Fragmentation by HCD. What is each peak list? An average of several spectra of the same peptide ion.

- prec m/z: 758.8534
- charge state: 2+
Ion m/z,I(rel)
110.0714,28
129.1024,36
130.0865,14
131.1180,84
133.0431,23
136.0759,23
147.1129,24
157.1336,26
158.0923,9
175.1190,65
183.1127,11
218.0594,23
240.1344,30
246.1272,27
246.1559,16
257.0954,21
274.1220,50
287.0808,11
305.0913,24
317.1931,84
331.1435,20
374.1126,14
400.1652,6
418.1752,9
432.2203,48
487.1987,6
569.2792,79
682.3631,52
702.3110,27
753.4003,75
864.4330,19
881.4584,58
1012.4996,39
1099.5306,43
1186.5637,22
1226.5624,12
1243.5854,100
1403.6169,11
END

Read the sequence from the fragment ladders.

The neutral mass of the precursor (m/z 758.8534, 2+) is 1515.692 Da.

The y ions, taken from the C-terminus, build up from water plus a proton (19.018):
y1 175.1190: +156.1012 = R
y2 246.1559: +71.0369 = A
y3 317.1931: +71.0372 = A
y4 432.2203: +115.0272 = D
y5 569.2792: +137.0589 = H
y6 682.3631: +113.0839 = L/I
y7 753.4003: +71.0372 = A
y8 881.4584: +128.0581 = Q
y9 1012.4996: +131.0412 = M
y10 1099.5306: +87.0310 = S
y11 1186.5637: +87.0331 = S
y12 1243.5854: +57.0217 = G
y? 1403.6169: +160.0315 = a gap that fits C + G (order open)
From the last y ion up to MH+: 113.08 = L/I

b series | from N-terminus | start H+ (1.007):
b2 274.1220: +273.1147 = a gap that fits S + W (order open)
b3 331.1435: +57.0215 = G
b4 418.1752: +87.0317 = S

Together the steps give L(160.0315 Da)GSSMQALHDAAR, with each open stretch written as its mass. Mass does not tell L from I, so L stands for either.

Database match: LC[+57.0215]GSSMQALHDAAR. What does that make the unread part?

Gap 160.0315 -> C[+57.0215] (160.031)
Peptide mass: 1515.692 Da (calculated).

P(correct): 99%
Peak identities:
Imm-H 110.0714
Imm-C(cam) 133.0431
y1-17 158.0923
y1 175.1190
int. C[+57.0215]G 218.0594
a2 246.1272
y2 246.1559
b2 274.1220
int. C[+57.0215]GS-18 287.0808
int. C[+57.0215]GS 305.0913
y3 317.1931
b3 331.1435
b4-18 400.1652
b4 418.1752
y4 432.2203
b5-18 487.1987
y5 569.2792
y6 682.3631
y13^2 702.3110
y7 753.4003
y8-17 864.4330
y8 881.4584
y9 1012.4996
y10 1099.5306
y11 1186.5637
y12-17 1226.5624
y12 1243.5854
y13 1403.6169